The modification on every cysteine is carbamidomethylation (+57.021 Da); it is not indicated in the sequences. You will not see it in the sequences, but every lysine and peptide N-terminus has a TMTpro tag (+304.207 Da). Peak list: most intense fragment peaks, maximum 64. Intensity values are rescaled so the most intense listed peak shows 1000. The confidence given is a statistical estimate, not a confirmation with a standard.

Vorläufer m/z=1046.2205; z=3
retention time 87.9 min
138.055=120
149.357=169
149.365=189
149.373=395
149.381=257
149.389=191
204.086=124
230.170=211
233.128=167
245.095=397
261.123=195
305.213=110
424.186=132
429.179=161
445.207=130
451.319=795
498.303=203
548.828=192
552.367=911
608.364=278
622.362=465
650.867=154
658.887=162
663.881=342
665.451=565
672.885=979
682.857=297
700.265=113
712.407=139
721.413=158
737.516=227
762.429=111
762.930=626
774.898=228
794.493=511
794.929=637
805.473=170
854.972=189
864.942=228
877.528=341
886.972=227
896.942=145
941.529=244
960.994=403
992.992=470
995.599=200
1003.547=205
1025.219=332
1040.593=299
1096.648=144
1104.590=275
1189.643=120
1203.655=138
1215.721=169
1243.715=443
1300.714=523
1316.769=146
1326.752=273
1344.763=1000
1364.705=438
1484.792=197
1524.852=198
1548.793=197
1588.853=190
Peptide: KEETFTPM[Oxidation]PSPYYM[Oxidation]ELTK
ID confidence: high
Chemical formula: C124[13C]21H225N23[15N]6O42S2; Calculated monoisotopic mass: 3135.6330 Da; Precursor mass error: +2.1 ppm; Explained intensity: 74%; Bond coverage: 14 of 17; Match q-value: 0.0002; Protein: DNA replication complex GINS protein PSF2 (GINS2, Q9Y248); Protein's organism: Homo sapiens; Neutral mass: 3135.640 Da
Peak assignments:
internal PY-CO 233.128
internal PM[Oxidation] 245.095
internal PY 261.123
whole tag 305.213
internal PYY 424.186
internal PM[Oxidation]PS 429.179
internal PSPY 445.207
y1 451.319
b3(2+) 498.303
b4(2+) 548.828
y2 552.367
b5(2+) 622.362
b6-H2O(2+) 663.881
y3 665.451
b6(2+) 672.885
y8(2+) 682.857
internal PYYM[Oxidation]E 700.265
b7-H2O(2+) 712.407
b7(2+) 721.413
b1 737.516
y10(2+) 774.898
y4 794.493
b8(2+) 794.929
y12-CH4SO(2+) 864.942
y5-CH4SO 877.528
b10(2+) 886.972
y12(2+) 896.942
y5 941.529
b3 995.599
y6-CH4SO 1040.593
b4 1096.648
y6 1104.590
y7-CH4SO 1203.655
a5 1215.721
b5 1243.715
y8-CH4SO 1300.714
a6 1316.769
b6-H2O 1326.752
b6 1344.763
y8 1364.705
y10-CH4SO 1484.792
b8-CH4SO 1524.852
y10 1548.793
b8 1588.853

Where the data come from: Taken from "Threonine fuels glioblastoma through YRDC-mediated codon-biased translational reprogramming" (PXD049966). Species of origin: Homo sapiens. The study asks how threonine and the tRNA t6A-modifying enzyme YRDC support elevated translation in glioblastoma stem cells. Proteomes of patient-derived glioblastoma stem cells grown in control or threonine-altered medium were compared using multiplexed TMTpro labelling. The digesting enzyme was trypsin. The instrument in this experiment was Orbitrap Fusion Lumos; ions were fragmented by HCD.